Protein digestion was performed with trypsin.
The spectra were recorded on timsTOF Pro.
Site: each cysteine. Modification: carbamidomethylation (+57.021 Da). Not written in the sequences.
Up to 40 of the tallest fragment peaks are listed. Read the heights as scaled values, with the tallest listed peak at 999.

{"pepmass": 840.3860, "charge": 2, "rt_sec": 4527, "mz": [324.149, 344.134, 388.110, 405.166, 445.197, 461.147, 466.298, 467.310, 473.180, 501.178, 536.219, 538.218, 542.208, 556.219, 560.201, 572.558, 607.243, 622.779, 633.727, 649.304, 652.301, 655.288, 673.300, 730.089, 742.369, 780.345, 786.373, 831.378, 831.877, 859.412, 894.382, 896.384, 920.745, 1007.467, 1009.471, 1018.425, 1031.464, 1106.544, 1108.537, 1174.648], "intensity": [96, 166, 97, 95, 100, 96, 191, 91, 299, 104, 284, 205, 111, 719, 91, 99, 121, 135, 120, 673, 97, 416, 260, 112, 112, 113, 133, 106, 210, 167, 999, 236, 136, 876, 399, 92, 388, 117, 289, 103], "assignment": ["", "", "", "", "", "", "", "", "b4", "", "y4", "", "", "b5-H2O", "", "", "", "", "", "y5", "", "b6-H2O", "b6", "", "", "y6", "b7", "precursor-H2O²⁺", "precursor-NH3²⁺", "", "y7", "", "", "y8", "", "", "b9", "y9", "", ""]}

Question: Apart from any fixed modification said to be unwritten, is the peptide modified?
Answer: None to report.

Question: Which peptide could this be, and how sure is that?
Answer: DDIETVINMLCNSR (confidence 0.99)